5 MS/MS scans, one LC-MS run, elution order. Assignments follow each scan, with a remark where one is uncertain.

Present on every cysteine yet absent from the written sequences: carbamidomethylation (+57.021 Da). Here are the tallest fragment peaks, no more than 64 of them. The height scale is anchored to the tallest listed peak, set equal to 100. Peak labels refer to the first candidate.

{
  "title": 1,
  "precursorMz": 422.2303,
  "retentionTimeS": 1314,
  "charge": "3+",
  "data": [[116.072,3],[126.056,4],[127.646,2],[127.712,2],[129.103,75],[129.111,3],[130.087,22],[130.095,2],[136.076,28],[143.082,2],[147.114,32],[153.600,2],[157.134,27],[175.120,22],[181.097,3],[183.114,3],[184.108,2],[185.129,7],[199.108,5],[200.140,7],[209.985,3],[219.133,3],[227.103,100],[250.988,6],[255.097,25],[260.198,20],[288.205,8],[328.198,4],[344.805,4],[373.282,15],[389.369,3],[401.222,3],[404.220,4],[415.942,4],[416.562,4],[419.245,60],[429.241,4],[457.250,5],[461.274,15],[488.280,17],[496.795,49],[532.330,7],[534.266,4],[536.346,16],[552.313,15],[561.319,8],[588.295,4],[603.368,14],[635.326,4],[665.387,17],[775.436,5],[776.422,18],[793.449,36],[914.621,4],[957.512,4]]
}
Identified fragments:
| m/z | ion |
|---|---|
| 116.072 | a1 |
| 129.103 | y1-H2O |
| 130.087 | y1-NH3 |
| 136.076 | imm(Y) |
| 147.114 | y1 |
| 200.140 | int AK |
| 255.097 | b2-H2O |
| 260.198 | y2 |
| 328.198 | int AKQ |
| 373.282 | y3 |
| 416.562 | precursor-NH3^3 |
| 461.274 | y7^2 |
| 488.280 | y8-NH3^2 |
| 496.795 | y8^2 |
| 536.346 | y4 |
| 552.313 | y9-H2O^2 |
| 561.319 | y9^2 |
| 665.387 | y5 |
| 775.436 | y6-H2O |
| 776.422 | y6-NH3 |
| 793.449 | y6 |
Putative peptide: (ac)-TEAKQEYLLK - 99%
Intensity explained: 56% | Bond coverage: 9 of 9 | Source protein: DNA repair protein complementing XP-A cells (XPA, P23025) | Species: Homo sapiens | Order taken from the database: none

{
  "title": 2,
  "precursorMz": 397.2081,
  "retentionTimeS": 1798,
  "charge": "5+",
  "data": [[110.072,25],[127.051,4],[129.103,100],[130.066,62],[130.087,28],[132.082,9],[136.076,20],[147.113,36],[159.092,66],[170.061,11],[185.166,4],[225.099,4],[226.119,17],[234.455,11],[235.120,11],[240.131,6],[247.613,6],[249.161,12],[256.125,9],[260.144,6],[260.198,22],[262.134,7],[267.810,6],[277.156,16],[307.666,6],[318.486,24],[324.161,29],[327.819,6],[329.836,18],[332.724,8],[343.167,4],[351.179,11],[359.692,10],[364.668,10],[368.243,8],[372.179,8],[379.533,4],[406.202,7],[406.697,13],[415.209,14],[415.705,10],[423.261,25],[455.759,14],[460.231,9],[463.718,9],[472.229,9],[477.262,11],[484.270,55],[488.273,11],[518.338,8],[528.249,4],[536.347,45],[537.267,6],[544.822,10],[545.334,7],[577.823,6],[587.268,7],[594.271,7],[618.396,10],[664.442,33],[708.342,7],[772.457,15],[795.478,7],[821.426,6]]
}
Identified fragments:
| m/z | ion |
|---|---|
| 110.072 | imm(H) |
| 129.103 | y1-H2O |
| 130.087 | y1-NH3 |
| 136.076 | imm(Y) |
| 147.113 | y1 |
| 159.092 | imm(W) |
| 225.099 | int HS |
| 226.119 | b2-NH3 |
| 234.455 | b6^3 |
| 235.120 | int PH |
| 249.161 | int LY-CO |
| 260.144 | int MK |
| 260.198 | y2 |
| 277.156 | int LY |
| 307.666 | b5^2 |
| 332.724 | y5^2 |
| 351.179 | b6^2 |
| 372.179 | int PHH |
| 406.202 | b7-H2O^2 |
| 406.697 | b7-NH3^2 |
| 415.209 | b7^2 |
| 423.261 | y3 |
| 455.759 | y7^2 |
| 460.231 | b4-NH3 |
| 477.262 | b4 |
| 484.270 | y8^2 |
| 518.338 | y4-H2O |
| 528.249 | b9-NH3^2 |
| 536.347 | y4 |
| 587.268 | int PHHSQ |
| 594.271 | b10^2 |
| 664.442 | y5 |
| 795.478 | y6 |
Putative peptide: KNPHHSQWGDMKLYLK - 99%
Intensity explained: 66% | Bond coverage: 12 of 15 | Source protein: DNA repair protein complementing XP-A cells (XPA, P23025) | Species: Homo sapiens | Order taken from the database: K1-H4

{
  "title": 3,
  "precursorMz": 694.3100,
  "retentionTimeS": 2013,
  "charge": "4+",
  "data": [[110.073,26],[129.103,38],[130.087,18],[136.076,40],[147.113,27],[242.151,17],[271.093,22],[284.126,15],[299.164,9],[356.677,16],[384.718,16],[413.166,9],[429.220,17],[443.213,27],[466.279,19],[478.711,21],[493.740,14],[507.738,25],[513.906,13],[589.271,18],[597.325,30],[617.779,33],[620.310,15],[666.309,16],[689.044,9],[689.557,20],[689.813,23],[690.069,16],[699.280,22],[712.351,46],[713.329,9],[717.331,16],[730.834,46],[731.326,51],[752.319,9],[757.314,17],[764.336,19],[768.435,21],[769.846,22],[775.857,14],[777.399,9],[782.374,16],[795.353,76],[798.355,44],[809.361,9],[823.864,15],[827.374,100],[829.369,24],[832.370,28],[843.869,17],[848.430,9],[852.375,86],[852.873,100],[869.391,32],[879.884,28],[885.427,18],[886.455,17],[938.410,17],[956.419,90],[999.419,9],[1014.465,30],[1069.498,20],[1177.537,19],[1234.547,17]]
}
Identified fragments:
| m/z | ion |
|---|---|
| 110.073 | imm(H) |
| 129.103 | y1-H2O |
| 130.087 | y1-NH3 |
| 136.076 | imm(Y) |
| 147.113 | y1 |
| 284.126 | int GPE |
| 299.164 | y4^2 |
| 356.677 | y5^2 |
| 413.166 | int GPEE |
| 466.279 | y3 |
| 478.711 | y7^2 |
| 597.325 | y4 |
| 689.813 | precursor-H2O^4 |
| 690.069 | precursor-H2O^4+i |
| 712.351 | y5 |
| 769.846 | y12^2 |
| 798.355 | y13^2 |
| 809.361 | y6-H2O |
| 827.374 | y6 |
| 879.884 | y14^2 |
| 938.410 | y7-H2O |
| 956.419 | y7 |
| 1069.498 | y8 |
Putative peptide: (ac)-ETIVHQHEYGPEENLEDDMYRK - 90%
Intensity explained: 40% | Bond coverage: 10 of 21 | Source protein: DNA repair protein complementing XP-A cells (XPA, P23025) | Species: Homo sapiens | Order taken from the database: E1-E8, P11-N14, Y20-R21

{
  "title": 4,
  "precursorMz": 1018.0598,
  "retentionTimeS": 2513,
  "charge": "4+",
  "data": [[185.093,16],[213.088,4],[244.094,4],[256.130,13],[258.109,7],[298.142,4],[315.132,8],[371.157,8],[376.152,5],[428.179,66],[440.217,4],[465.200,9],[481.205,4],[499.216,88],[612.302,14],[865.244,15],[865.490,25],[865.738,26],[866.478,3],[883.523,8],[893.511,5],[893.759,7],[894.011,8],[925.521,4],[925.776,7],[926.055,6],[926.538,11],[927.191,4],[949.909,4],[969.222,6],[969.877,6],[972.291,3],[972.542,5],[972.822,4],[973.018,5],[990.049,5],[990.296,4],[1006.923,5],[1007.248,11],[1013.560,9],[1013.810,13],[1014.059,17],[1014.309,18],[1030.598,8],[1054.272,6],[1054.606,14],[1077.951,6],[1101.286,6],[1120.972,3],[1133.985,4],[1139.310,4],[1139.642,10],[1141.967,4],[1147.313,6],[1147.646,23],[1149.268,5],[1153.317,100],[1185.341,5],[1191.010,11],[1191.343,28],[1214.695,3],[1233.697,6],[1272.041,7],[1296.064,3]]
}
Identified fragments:
| m/z | ion |
|---|---|
| 185.093 | b2 |
| 244.094 | int ADG |
| 256.130 | b3 |
| 258.109 | int EQ |
| 298.142 | int PEA |
| 315.132 | int AADG |
| 371.157 | b4 |
| 428.179 | b5 |
| 440.217 | int PEAAA |
| 481.205 | b6-H2O |
| 499.216 | b6 |
| 612.302 | b7 |
| 883.523 | y23^3 |
| 969.222 | y25^3 |
| 1006.923 | y26^3 |
| 1007.248 | y26^3+i |
| 1013.560 | precursor-H2O^4 |
| 1013.810 | precursor-NH3^4 |
| 1014.059 | precursor-NH3^4+i |
| 1014.309 | precursor-NH3^4+2i |
| 1030.598 | y27^3 |
| 1054.272 | y28^3 |
| 1054.606 | y28^3+i |
| 1077.951 | y29^3 |
| 1120.972 | y30^3 |
| 1153.317 | y31^3 |
| 1191.010 | y32^3 |
| 1191.343 | y32^3+i |
| 1214.695 | y33^3 |
| 1233.697 | y34^3 |
| 1272.041 | y35^3 |
Putative peptide: (ac)-AAADGALPEAAALEQPAELPASVRASIERKRQRALMLR - 90%
Intensity explained: 68% | Bond coverage: 13 of 37 | Source protein: DNA repair protein complementing XP-A cells (XPA, P23025) | Species: Homo sapiens | Order taken from the database: A1-A2, E14-Q15, P16-R38

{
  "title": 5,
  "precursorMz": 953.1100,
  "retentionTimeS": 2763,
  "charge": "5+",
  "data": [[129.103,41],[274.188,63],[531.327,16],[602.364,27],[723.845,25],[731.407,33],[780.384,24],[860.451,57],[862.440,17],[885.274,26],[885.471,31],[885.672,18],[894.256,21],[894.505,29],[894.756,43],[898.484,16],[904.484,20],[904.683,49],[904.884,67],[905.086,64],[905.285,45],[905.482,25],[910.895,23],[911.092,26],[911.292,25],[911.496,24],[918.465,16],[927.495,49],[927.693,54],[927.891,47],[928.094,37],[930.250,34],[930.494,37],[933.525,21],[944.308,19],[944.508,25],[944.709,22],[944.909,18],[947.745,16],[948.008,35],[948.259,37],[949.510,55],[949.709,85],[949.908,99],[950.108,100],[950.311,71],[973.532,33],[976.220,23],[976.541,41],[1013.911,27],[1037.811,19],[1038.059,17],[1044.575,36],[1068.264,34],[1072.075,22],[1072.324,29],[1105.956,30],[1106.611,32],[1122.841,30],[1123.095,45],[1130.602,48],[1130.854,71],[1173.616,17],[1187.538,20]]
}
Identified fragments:
| m/z | ion |
|---|---|
| 274.188 | y2 |
| 531.327 | y4 |
| 602.364 | y5 |
| 723.845 | b12^2 |
| 731.407 | y6 |
| 780.384 | b13^2 |
| 860.451 | y7 |
| 904.484 | y38^5 |
| 904.683 | y38^5+i |
| 904.884 | y38^5+2i |
| 905.086 | y38^5+3i |
| 918.465 | b15^2 |
| 949.510 | precursor-NH3^5 |
| 949.709 | precursor-NH3^5+i |
| 949.908 | precursor-NH3^5+2i |
| 950.108 | precursor-NH3^5+3i |
| 973.532 | y8 |
| 1044.575 | y9 |
| 1173.616 | y10 |
| 1187.538 | b10 |
Putative peptide: KNPHHSQWGDMKLYLKLQIVKRSLEVWGSQEALEEAKEVR selected as M+1 - 80%

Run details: The analysed material came from Homo sapiens. Enzymatic digestion was performed using trypsin. Precursor fragmentation: HCD.